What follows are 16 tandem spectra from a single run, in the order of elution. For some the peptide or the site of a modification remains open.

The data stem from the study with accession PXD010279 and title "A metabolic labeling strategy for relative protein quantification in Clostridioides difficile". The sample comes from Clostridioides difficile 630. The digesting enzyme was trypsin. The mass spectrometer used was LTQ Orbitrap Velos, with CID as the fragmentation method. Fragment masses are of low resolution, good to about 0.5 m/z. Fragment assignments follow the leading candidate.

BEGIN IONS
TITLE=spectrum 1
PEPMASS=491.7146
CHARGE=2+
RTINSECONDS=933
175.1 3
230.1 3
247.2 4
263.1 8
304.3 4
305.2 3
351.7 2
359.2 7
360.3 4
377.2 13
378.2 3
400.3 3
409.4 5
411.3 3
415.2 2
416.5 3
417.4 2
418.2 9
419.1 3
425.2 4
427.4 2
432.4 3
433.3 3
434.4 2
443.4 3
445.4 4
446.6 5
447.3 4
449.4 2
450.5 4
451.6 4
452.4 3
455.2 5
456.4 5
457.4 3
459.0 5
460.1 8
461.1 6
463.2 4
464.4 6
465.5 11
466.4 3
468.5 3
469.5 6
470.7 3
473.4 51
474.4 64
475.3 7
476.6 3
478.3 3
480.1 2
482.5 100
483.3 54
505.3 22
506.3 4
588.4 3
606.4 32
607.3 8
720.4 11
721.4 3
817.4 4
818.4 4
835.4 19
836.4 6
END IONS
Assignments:
175.1 → y1
263.1 → b2
304.3 → y2
359.2 → b3-H2O
377.2 → b3
378.2 → b3 13C
418.2 → y3
419.1 → y3 13C
478.3 → b4
482.5 → prec-H2O^2+
505.3 → y4
506.3 → y4 13C
588.4 → y5-H2O
606.4 → y5
607.3 → y5 13C
720.4 → y6
721.4 → y6 13C
817.4 → y7-H2O
818.4 → y7-NH3
835.4 → y7
836.4 → y7 13C
Proposed peptide: FN[+0.9840]NTSNER (firm, 99%)
Modifications: deamidation on N2 | Molecular formula: C39H59N13O17 | Matched intensity: 45% | Backbone bonds with an ion: 7 of 7

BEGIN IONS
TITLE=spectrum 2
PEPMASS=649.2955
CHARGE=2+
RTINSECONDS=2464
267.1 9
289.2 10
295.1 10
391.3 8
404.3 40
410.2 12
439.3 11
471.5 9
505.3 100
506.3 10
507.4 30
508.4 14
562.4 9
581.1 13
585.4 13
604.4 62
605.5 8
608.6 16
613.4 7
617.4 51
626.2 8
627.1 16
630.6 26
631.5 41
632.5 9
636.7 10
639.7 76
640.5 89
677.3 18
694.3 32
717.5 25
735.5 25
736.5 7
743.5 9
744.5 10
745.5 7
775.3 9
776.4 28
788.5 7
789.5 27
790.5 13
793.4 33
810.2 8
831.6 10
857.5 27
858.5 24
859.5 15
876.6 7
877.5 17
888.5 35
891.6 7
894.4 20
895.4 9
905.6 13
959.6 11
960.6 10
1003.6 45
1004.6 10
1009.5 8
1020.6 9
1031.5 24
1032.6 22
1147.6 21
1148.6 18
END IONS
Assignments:
267.1 → a2
289.2 → y3
295.1 → b2
404.3 → y4
410.2 → b3
439.3 → a4
505.3 → y5
506.3 → y5 13C
581.1 → b5
604.4 → y6
605.5 → y6 13C
640.5 → prec-H2O^2+
677.3 → b6-NH3
694.3 → b6
717.5 → y7
776.4 → b7-NH3
793.4 → b7
831.6 → y8
876.6 → b8-H2O
877.5 → b8-NH3
888.5 → y9
894.4 → b8
895.4 → b8 13C
1003.6 → y10
1004.6 → y10 13C
1009.5 → b9
Proposed peptide: M[+15.9949]FDGNLVTN[+0.9840]GGR (firm, 99%)
Modifications: oxidation on M1 and deamidation on N9 | Molecular formula: C53H84N16O20S | Matched intensity: 50% | Backbone bonds with an ion: 8 of 11

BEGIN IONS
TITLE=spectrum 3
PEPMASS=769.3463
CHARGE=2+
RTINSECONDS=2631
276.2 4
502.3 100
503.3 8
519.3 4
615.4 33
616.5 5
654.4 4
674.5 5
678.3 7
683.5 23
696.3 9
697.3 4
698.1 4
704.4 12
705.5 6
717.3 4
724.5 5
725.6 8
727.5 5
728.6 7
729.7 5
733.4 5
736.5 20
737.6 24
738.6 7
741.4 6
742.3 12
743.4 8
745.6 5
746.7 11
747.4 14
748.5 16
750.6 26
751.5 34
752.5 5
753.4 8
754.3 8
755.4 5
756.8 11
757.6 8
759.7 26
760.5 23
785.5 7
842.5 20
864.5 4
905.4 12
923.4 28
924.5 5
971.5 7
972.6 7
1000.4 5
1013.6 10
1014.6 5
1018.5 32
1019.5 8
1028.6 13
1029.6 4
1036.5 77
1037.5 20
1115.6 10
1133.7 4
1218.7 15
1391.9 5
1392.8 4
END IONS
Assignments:
276.2 → y2
502.3 → y4
503.3 → y4 13C
615.4 → y5
616.5 → y5 13C
678.3 → b7-H2O
683.5 → y13^2+
696.3 → b7
697.3 → b7 13C
728.6 → y6
753.4 → b8
785.5 → y7
842.5 → y8
905.4 → b10-H2O
923.4 → b10
924.5 → b10 13C
971.5 → y9
1018.5 → b11-H2O
1019.5 → b11-H2O 13C
1028.6 → y10
1029.6 → y10 13C
1036.5 → b11
1037.5 → b11 13C
1115.6 → y11
1133.7 → b12
1218.7 → y12
Proposed peptide: TAM[+15.9949]CSGEGGILPEEK (firm, 99%)
Modifications: oxidation on M3 | Molecular formula: C62H104N16O25S2 | Matched intensity: 56% | Backbone bonds with an ion: 12 of 14

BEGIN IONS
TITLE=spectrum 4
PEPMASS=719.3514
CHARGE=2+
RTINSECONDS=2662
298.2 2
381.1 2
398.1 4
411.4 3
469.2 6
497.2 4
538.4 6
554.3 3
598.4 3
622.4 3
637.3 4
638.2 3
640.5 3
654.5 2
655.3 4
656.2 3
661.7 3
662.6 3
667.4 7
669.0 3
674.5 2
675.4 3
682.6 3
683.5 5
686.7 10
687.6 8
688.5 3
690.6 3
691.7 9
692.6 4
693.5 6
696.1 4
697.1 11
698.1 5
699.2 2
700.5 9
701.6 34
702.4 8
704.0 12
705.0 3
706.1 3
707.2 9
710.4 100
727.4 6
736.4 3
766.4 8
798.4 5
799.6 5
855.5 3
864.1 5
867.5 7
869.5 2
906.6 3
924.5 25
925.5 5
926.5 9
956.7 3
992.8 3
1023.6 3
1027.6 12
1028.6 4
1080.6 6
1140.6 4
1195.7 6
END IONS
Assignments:
497.2 → b5-NH3
538.4 → y4
554.3 → b6-NH3
667.4 → y5
710.4 → prec-H2O^2+
766.4 → y6
867.5 → y7
924.5 → y8
925.5 → y8 13C
1023.6 → y9
1080.6 → y10
1195.7 → y11
Proposed peptide: QNN[+0.9840]GVGTVEYLDK (good, 90%)
Modifications: deamidation on N3 | Molecular formula: C61H96N16O24 | Matched intensity: 40% | Backbone bonds with an ion: 8 of 12

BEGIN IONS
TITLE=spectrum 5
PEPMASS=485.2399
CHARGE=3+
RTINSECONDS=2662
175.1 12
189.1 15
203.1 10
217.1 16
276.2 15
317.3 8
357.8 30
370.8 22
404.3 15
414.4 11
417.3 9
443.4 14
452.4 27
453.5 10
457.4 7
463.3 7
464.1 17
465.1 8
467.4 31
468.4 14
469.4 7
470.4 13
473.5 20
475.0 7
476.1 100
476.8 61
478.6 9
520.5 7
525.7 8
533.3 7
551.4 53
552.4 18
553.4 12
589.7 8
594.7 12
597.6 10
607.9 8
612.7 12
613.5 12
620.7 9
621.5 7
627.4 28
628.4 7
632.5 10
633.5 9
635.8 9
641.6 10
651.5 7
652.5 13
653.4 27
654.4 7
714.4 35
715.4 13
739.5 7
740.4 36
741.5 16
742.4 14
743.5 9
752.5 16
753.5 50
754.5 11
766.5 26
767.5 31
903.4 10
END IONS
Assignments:
175.1 → y1
276.2 → y2
357.8 → y5^2+
370.8 → b7^2+
404.3 → y3
414.4 → y6^2+
443.4 → b8-H2O^2+
452.4 → b8^2+
520.5 → y8^2+
533.3 → y4-H2O
551.4 → y4
552.4 → y4 13C
627.4 → b6
628.4 → b6 13C
641.6 → y10^2+
714.4 → y5
715.4 → y5 13C
740.4 → b7
741.5 → b7 13C
903.4 → b8
Proposed peptide: TAQNPDIYFQTR (firm, 99%)
Modifications: none | Molecular formula: C64H96N18O21 | Matched intensity: 35% | Backbone bonds with an ion: 8 of 11

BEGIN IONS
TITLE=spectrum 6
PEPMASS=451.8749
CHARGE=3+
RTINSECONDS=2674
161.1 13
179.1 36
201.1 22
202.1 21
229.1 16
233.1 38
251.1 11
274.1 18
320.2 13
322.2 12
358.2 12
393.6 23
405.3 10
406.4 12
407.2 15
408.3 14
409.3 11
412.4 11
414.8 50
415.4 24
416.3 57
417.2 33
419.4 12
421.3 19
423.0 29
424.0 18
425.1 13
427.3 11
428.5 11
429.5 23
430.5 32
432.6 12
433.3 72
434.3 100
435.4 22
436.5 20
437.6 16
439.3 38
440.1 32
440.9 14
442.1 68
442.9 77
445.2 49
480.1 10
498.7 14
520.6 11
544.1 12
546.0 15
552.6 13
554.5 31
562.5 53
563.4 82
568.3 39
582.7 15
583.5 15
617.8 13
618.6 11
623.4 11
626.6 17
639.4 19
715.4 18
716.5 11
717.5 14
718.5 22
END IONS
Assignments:
201.1 → a2
229.1 → b2
320.2 → y5^2+
322.2 → y2
358.2 → b3 or b6^2+
393.6 → b7^2+
421.3 → y3
442.1 → y7^2+
498.7 → y8^2+
563.4 → y9^2+
568.3 → y4
639.4 → y5
715.4 → b6
716.5 → b6 13C
Proposed peptide: DIENN[+0.9840]QAM[+15.9949]VFR (tentative, 45%) / DIEN[+0.9840]NQAM[+15.9949]VFR (tentative, 40%) / DIENNQ[+0.9840]AM[+15.9949]VFR (speculative, 10%)

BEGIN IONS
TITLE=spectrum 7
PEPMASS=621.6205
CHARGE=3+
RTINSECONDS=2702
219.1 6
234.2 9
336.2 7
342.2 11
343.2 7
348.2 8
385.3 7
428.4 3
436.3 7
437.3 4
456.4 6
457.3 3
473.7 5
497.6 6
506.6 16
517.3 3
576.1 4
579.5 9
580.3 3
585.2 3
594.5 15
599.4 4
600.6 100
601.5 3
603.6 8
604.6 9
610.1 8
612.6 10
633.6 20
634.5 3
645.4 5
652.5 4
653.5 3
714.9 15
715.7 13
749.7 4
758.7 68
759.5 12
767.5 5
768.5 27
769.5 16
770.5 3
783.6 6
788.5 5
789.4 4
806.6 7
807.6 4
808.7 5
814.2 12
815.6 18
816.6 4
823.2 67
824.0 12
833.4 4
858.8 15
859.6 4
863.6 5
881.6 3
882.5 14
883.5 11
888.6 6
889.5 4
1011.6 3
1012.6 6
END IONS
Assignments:
219.1 → b2
234.2 → y2
348.2 → b3
604.6 → y11^2+
633.6 → y12^2+
714.9 → y13^2+
758.7 → y14^2+
815.6 → b15^2+
823.2 → y15^2+
833.4 → y8
858.8 → y16^2+ or b16^2+
Proposed peptide: M[+15.9949]AESYGFDISKPATN[+0.9840]SK (good, 95%)
Modifications: oxidation on M1 and deamidation on N15 | Molecular formula: C80H123N19O30S | Matched intensity: 34% | Backbone bonds with an ion: 7 of 16

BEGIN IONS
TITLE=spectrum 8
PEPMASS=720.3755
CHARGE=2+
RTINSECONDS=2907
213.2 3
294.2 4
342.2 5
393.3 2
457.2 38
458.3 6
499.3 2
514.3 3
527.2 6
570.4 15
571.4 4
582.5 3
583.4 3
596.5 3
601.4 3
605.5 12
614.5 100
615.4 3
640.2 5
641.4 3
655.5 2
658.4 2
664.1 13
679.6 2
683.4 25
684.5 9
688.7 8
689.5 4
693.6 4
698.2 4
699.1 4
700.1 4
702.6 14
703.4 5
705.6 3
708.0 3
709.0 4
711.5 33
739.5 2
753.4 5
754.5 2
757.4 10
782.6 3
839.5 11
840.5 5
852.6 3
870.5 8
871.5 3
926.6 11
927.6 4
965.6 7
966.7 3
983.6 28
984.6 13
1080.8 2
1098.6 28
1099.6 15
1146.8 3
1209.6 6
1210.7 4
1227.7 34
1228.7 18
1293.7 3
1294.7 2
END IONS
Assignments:
213.2 → b2
294.2 → y2
342.2 → b3
457.2 → y3
458.3 → y3 13C
514.3 → b5
570.4 → y4
571.4 → y4 13C
601.4 → b6
605.5 → y11-H2O^2+
614.5 → y11^2+
658.4 → b7
664.1 → y12^2+
683.4 → y5
684.5 → y5 13C
711.5 → prec-H2O^2+
739.5 → b8-H2O
757.4 → b8
782.6 → y6
839.5 → y7
840.5 → y7 13C
852.6 → b9-H2O
870.5 → b9
871.5 → b9 13C
926.6 → y8
927.6 → y8 13C
983.6 → y9 or b10
1098.6 → y10
1099.6 → y10 13C
1146.8 → b11
1209.6 → y11-H2O
1210.7 → y11-H2O 13C
1227.7 → y11
1228.7 → y11 13C
1293.7 → b12
1294.7 → b12 13C
Proposed peptide: IVEN[+0.9840]GSGVLIYM[+15.9949]K (fair, 70%)

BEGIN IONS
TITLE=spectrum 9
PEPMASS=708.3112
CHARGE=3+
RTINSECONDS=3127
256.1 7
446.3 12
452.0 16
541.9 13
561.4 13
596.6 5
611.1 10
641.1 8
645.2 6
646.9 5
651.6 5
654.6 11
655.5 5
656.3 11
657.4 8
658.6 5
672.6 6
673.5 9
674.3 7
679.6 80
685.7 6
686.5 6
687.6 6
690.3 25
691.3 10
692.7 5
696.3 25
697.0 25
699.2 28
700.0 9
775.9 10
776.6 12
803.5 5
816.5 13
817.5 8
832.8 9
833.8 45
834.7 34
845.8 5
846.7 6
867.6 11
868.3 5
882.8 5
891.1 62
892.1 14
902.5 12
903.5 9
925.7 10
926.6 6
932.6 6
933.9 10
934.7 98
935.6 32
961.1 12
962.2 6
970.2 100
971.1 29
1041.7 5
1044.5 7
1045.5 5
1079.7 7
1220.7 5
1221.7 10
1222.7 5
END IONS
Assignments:
256.1 → b3
446.3 → y4
561.4 → y5
654.6 → y11^2+
673.5 → y6-NH3 or y18-H2O^3+
679.6 → y18^3+
690.3 → y6
691.3 → y6 13C
775.9 → y13^2+
803.5 → y7
816.5 → b8
817.5 → b8 13C
833.8 → y14^2+
891.1 → y15^2+
932.6 → y8
934.7 → y16^2+
961.1 → y17-H2O^2+
970.2 → y17^2+
1044.5 → b10
1045.5 → b10 13C
1079.7 → y9
Proposed peptide: SPASDDENPMFELEN[+0.9840]GNKK (good, 95%)
Modifications: deamidation on N15 | Molecular formula: C88H135N23O36S | Matched intensity: 54% | Backbone bonds with an ion: 13 of 18

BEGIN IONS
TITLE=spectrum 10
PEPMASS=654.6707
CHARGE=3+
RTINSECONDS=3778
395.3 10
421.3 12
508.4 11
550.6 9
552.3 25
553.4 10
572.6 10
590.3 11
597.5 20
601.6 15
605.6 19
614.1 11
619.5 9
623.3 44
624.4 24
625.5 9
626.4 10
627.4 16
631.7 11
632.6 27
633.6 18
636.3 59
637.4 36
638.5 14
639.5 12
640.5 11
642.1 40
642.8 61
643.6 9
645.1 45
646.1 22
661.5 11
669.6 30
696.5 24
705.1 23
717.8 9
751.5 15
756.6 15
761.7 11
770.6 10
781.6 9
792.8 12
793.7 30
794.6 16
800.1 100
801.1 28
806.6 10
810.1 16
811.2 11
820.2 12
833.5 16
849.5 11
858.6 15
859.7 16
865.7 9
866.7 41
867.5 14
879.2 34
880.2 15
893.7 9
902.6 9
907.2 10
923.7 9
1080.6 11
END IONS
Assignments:
421.3 → y3
552.3 → y4
553.4 → y4 13C
605.6 → b11^2+
623.3 → y5
669.6 → b12^2+
705.1 → b13^2+
751.5 → y6
770.6 → b14^2+
781.6 → y13^2+
810.1 → y14^2+
820.2 → b15^2+
866.7 → y15^2+
893.7 → b16^2+
Proposed peptide: VEIGPKDIENNQAMVFR via the M+2 peak (firm, 98%)
Modifications: none | Molecular formula: C85H138N24O27S | Matched intensity: 22% | Backbone bonds with an ion: 9 of 16

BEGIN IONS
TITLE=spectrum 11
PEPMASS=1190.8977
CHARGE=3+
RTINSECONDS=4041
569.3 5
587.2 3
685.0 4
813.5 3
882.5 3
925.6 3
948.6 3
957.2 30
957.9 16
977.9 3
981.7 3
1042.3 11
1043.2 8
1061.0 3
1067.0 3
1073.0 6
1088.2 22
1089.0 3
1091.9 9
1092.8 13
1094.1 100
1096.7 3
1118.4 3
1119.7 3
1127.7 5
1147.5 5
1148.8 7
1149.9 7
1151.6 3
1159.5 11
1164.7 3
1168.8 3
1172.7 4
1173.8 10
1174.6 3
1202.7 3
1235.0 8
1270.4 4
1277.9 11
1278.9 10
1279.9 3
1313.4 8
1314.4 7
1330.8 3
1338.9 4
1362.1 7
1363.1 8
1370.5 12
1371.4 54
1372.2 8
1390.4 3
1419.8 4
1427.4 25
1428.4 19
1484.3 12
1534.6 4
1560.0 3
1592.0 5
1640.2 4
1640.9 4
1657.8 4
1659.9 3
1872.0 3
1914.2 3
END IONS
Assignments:
569.3 → y6-H2O
813.5 → b7-H2O
882.5 → y9
957.2 → y19^2+
981.7 → y10
1042.3 → y21^2+
1091.9 → y22^2+
1235.0 → y25^2+
1277.9 → y26^2+
1370.5 → y28^2+ or b13-H2O
1427.4 → y29^2+
1534.6 → y31^2+
1640.9 → b16-NH3
1657.8 → b16
Proposed peptide: EYPNTLINASGLDVGLPDGQM[+15.9949]GN[+0.9840]SEVGHTNIGAGR (tentative, 50%) / EYPNTLINASGLDVGLPDGQ[+0.9840]M[+15.9949]GNSEVGHTNIGAGR (speculative, 25%) / EYPNTLINASGLDVGLPDGQM[+15.9949]GNSEVGHTN[+0.9840]IGAGR (speculative, 5%)

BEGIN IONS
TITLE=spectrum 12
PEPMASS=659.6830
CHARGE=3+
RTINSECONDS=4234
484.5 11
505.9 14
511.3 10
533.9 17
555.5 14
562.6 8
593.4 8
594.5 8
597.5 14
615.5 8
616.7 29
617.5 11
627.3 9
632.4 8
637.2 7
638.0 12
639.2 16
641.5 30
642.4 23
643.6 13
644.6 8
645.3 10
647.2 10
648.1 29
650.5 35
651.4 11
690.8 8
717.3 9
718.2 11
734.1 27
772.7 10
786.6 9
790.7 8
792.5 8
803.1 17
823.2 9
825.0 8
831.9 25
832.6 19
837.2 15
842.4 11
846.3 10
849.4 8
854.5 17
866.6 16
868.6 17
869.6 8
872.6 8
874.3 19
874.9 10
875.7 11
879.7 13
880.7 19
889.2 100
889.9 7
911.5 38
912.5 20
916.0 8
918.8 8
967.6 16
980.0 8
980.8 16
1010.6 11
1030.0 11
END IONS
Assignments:
484.5 → b9^2+
505.9 → y9^2+
511.3 → b5
533.9 → b10^2+
555.5 → y10^2+
562.6 → b11^2+
597.5 → y5
690.8 → b13^2+
734.1 → y13^2+
772.7 → b14^2+
831.9 → y15^2+
837.2 → b15^2+
854.5 → y7
868.6 → b8
869.6 → b8 13C
889.2 → y16^2+
911.5 → y8
912.5 → y8 13C
916.0 → b17^2+
967.6 → b9
1010.6 → y9
Proposed peptide: SINPVPFIVVGQEYESAK (good, 90%)
Modifications: none | Molecular formula: C91H141N21O28 | Matched intensity: 42% | Backbone bonds with an ion: 11 of 17

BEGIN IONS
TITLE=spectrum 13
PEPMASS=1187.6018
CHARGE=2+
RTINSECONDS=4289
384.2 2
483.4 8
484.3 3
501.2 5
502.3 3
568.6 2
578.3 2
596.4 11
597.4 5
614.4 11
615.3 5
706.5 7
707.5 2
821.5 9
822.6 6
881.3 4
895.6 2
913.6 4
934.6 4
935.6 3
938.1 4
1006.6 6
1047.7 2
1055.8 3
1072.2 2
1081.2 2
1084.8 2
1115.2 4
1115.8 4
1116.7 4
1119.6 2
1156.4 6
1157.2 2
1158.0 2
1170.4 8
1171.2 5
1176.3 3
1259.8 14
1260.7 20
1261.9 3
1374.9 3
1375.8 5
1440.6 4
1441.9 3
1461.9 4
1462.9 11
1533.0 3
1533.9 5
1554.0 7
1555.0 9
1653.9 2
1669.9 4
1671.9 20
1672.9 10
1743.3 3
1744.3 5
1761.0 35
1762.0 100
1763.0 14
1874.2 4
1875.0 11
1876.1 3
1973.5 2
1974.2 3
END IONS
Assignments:
384.2 → b5-H2O
483.4 → b6-H2O
484.3 → b6-H2O 13C
501.2 → b6
596.4 → b7-H2O
597.4 → b7-H2O 13C
614.4 → b7
615.3 → b7 13C
706.5 → y7
707.5 → y7 13C
821.5 → y8
895.6 → b10-H2O
913.6 → b10
934.6 → y9
1047.7 → y10
1259.8 → y12
1374.9 → y13
1461.9 → y14
1533.0 → y15
1554.0 → b16
1761.0 → y17
1874.2 → y18
Proposed peptide: SGGTVVIPMASDPDIIN[+0.9840]GAFANVK (good, 95%)
Modifications: deamidation on N17 | Molecular formula: C104H168N26O35S | Matched intensity: 32% | Backbone bonds with an ion: 10 of 23

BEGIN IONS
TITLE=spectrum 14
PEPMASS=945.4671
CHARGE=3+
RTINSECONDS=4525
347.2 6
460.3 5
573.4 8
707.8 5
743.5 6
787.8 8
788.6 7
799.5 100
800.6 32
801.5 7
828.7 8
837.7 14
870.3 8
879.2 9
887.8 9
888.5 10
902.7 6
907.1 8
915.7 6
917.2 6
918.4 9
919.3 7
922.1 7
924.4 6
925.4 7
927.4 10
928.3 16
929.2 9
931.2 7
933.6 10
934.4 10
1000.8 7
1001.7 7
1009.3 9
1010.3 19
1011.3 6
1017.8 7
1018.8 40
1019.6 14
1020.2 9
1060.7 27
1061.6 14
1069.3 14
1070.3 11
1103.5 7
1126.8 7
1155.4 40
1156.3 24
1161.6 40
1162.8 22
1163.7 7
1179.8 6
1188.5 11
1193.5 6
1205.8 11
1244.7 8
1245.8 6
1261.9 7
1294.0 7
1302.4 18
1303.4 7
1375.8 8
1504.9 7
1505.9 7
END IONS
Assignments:
347.2 → y3
460.3 → y4
573.4 → y5
743.5 → b7
787.8 → b14^2+
799.5 → y7
800.6 → y7 13C
828.7 → b15-H2O^2+
837.7 → b15^2+
879.2 → b16-H2O^2+
1018.8 → b18^2+
1060.7 → y9
1061.6 → y9 13C
1103.5 → b10
1161.6 → y10
1162.8 → y10 13C
1188.5 → b21^2+
1244.7 → b22^2+
1302.4 → b23^2+
1375.8 → y12
1504.9 → y13
1505.9 → y13 13C
Proposed peptide: TLKEN[+0.9840]GVNVM[+15.9949]QVEDVTNFPEILDGR (good, 85%)
Modifications: deamidation on N5 and oxidation on M10 | Molecular formula: C121H196N32O44S | Matched intensity: 50% | Backbone bonds with an ion: 12 of 24

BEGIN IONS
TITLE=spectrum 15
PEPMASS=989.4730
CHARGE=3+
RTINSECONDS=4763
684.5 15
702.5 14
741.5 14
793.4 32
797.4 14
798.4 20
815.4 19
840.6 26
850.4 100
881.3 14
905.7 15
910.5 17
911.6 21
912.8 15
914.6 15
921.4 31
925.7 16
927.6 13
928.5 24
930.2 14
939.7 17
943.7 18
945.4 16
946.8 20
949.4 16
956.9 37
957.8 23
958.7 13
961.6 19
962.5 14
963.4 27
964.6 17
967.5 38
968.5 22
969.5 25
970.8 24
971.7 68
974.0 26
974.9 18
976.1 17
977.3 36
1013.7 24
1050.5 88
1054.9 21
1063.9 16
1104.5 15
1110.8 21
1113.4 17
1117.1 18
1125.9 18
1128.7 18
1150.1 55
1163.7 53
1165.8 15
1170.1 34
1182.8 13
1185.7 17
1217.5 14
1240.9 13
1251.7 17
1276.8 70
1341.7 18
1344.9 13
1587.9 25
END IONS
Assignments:
741.5 → y6
840.6 → y7
921.4 → b16^2+ or y8-H2O
939.7 → y8
946.8 → y25^3+
949.4 → b17^2+
1063.9 → b19^2+
1113.4 → b20^2+
1170.1 → b21^2+
1240.9 → y21^2+ or y11
1251.7 → b22^2+
1341.7 → y12
Proposed peptide: QATNAEVLKEDDYFTDGEVVNYFVAK via the M+1 peak (tentative, 40%)

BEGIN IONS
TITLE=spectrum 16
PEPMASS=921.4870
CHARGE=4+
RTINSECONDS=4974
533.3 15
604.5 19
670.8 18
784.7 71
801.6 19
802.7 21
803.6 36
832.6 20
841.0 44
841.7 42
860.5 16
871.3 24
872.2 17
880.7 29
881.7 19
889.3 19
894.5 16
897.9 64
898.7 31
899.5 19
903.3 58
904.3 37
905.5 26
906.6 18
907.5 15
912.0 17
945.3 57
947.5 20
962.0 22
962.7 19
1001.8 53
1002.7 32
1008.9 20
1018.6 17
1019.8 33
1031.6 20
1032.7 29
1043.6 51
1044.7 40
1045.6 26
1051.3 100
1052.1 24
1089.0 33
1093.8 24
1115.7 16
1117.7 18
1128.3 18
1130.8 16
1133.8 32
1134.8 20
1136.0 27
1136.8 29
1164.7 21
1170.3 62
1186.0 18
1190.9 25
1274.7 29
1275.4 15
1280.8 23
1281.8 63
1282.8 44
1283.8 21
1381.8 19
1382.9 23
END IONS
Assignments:
533.3 → y4
604.5 → y5
784.7 → b15^2+
841.0 → b16^2+
897.9 → b17^2+
945.3 → y17^2+
947.5 → y8
962.0 → b18^2+
1001.8 → y18^2+
1018.6 → y9
1019.8 → b19^2+
1117.7 → y10
1190.9 → b22^2+
Proposed peptide: VLLTGILADSKDILDILEDNN[+0.9840]ISVVADDLAQETR (tentative, 45%) / VLLTGILADSKDILDILEDN[+0.9840]NISVVADDLAQETR (speculative, 35%)